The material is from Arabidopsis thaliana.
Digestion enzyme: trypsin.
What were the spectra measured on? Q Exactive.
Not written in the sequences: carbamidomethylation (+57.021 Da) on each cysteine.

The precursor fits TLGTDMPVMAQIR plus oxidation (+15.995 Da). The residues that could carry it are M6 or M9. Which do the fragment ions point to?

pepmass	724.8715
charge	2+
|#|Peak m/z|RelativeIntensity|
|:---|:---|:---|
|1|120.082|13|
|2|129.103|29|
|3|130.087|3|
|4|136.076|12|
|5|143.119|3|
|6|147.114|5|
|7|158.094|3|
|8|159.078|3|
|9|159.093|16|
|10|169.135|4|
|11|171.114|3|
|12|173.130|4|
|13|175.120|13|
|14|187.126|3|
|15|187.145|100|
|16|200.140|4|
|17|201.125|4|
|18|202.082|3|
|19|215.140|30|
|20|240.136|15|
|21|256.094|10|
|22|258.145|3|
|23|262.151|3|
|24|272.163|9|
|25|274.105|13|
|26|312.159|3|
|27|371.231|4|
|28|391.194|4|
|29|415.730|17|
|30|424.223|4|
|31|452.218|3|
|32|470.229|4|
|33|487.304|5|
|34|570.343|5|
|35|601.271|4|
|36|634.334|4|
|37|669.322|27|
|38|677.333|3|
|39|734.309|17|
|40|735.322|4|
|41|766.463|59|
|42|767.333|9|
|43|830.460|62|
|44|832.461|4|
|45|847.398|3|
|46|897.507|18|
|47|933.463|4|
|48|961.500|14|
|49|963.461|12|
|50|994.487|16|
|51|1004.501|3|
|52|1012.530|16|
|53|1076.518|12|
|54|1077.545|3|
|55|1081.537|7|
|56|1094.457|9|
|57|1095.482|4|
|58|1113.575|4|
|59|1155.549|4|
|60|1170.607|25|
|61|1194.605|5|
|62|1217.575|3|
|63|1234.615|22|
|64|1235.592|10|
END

site: M9 | peptide: TLGTDMPVM(ox)AQIR. There is a fit between y7(2+) at 415.730, y5 at 634.334 and y7 at 830.460 and M9, and none between y7(2+) at 415.730, y5 at 634.334 and y7 at 830.460 and M6.

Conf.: 0.99
Marked peaks: internal LG-CO 143.119, y1-NH3 158.094, internal GT 159.078, internal LG 171.114, y1 175.120, a2 187.145, b2 215.140, internal GTD-H2O 256.094, b3 272.163, internal GTD 274.105, y7(2+) 415.730, b5-H2O 470.229, y4 487.304, y5-CH4SO 570.343, b6-H2O 601.271, y5 634.334, y7-CH4SO 766.463, y7 830.460, y8-CH4SO 897.507, y8 961.500, y9-CH4SO 1012.530, y9 1076.518, y10-CH4SO 1113.575, y11-CH4SO 1170.607, y11-NH3 1217.575, y11 1234.615